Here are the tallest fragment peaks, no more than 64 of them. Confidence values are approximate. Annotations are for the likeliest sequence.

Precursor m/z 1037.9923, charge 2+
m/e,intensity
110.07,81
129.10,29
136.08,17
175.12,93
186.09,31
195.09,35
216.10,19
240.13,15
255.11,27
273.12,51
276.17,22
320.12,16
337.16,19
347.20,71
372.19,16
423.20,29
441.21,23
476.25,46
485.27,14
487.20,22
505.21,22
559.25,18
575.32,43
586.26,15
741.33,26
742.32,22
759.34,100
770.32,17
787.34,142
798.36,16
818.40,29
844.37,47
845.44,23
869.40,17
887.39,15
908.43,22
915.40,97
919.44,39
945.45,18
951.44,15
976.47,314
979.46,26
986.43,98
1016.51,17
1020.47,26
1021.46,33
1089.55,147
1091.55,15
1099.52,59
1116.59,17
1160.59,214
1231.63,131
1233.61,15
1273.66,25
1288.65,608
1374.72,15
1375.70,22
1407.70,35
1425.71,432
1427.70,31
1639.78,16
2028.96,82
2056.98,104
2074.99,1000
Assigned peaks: 175.12 is y1 +R | 276.17 is y2 +T | 347.20 is y3 +A | 476.25 is y4 +E | 575.32 is y5 +V | 818.40 is y7 +NE | 919.44 is y8 +T | 976.47 is y9 +G | 1089.55 is y10 +L | 1160.59 is y11 +A | 1231.63 is y12 +A | 1288.65 is y13 +G | 1425.71 is y14 +H | 945.45 is y18^2 | 186.09 is b2 +AN | 273.12 is b3 +S | 787.34 is b7 | 915.40 is b9 +GA | 986.43 is b10 +A | 1099.52 is b11 +L | 1407.70 is y14-18 | 255.11 is b3-18 | 770.32 is b7-17 | 742.32 is b15-17^2 | 759.34 is a7 | 2074.99 is precursor | 195.09 is int(HG) | 216.10 is int(TN) | 337.16 is int(HGAA) | 110.07 is immonium H | 136.08 is immonium Y
Peptide: ANSYS(+27.99)VHGAALGTNEVEATR
Confidence: 65%
Measured neutral mass: 2073.970 Da

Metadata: This sample is of Brachypodium distachyon origin. Recorded for this sample: material: leaf; health: healthy; extract: co-immunoprecipitation eluate, in-gel trypsin digest. The protease here was trypsin. MS/MS acquired on Q Exactive HF. The software merged each recognised isotope cluster into one peak at charge 1.